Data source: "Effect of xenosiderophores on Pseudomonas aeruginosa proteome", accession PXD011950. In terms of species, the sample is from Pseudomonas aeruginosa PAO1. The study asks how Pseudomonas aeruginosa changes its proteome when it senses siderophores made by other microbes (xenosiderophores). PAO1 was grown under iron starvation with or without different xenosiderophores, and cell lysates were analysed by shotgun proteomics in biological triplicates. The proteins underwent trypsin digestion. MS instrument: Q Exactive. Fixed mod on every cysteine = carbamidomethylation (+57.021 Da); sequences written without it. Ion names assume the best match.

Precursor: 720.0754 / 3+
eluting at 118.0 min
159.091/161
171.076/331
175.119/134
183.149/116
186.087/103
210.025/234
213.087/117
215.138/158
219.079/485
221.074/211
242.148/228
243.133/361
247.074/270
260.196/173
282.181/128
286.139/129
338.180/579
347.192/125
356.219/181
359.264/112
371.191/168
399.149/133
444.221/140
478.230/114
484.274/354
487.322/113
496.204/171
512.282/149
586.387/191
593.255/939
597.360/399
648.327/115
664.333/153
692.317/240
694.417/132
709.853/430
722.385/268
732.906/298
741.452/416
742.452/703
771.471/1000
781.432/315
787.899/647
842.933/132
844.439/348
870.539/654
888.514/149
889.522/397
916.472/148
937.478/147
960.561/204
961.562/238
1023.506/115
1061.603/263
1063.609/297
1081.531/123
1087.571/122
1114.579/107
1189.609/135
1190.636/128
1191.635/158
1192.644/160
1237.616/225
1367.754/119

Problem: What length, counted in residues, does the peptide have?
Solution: Residue count: 20.

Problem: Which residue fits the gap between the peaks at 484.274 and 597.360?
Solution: With a residue mass of 113.084, leucine or isoleucine (L/I) matches the gap of 113.086.

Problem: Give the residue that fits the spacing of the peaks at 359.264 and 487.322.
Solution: The step is 128.058; glutamine (Q) has residue mass 128.059 and matches it.

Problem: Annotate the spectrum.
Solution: 771.471 is y7; 593.255 is internal PPPGED; 870.539 is y8; 597.360 is b5; 243.133 is b2; 484.274 is b4; 781.432 is y15++; 732.906 is y14++; 586.387 is y5; 356.219 is b3; 260.196 is y2; 496.204 is internal PPGED; 371.191 is internal ELQ; 215.138 is a2; 888.514 is b8; 1189.609 is b11; 399.149 is internal PGED; 694.417 is b6; 1367.754 is y13; 478.230 is internal PPPGE; 487.322 is y4; 359.264 is y3

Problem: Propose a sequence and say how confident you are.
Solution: LELQLPPPGEDVVGQVQVIK, probability 0.99

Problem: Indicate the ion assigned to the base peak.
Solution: At m/z 771.471 the ion is y7, which denotes the last 7 residues (GQVQVIK), charge 1+.